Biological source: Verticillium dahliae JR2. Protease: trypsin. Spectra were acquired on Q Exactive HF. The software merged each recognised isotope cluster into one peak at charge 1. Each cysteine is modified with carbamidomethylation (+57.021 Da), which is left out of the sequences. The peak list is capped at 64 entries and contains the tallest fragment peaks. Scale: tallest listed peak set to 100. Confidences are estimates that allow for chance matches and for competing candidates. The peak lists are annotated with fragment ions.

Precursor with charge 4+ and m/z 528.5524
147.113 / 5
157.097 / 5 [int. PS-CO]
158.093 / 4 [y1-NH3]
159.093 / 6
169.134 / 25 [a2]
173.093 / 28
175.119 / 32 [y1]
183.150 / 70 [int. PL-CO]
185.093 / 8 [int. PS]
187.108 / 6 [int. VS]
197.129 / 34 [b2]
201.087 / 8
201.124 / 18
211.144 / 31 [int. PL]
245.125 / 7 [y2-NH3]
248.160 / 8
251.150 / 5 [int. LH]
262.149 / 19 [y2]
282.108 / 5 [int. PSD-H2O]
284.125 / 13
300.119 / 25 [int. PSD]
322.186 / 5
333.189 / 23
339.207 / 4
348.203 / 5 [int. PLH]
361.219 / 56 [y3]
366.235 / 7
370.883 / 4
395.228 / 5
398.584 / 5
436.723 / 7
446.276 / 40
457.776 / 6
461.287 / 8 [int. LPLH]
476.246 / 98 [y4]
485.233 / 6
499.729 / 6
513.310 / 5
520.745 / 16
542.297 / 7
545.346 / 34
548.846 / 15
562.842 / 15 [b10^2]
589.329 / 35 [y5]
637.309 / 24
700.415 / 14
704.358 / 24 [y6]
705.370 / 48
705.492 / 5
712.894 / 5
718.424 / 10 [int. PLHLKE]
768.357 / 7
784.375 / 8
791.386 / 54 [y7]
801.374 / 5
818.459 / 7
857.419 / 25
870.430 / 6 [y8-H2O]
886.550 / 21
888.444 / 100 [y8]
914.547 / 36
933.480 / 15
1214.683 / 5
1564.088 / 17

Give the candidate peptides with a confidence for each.
#1 VPLPLHLKEPVPSDIDVSR, very high, 99%

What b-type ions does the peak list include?
b2 and b10.

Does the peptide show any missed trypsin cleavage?
Yes: after K8 (1 in all).

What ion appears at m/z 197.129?
m/z 197.129 is labelled b2, which refers to the first 2 residues (VP), charge 1+.

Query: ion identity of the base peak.
The ion at m/z 888.444 is y8, corresponding to the last 8 residues (PSDIDVSR), charge 1+.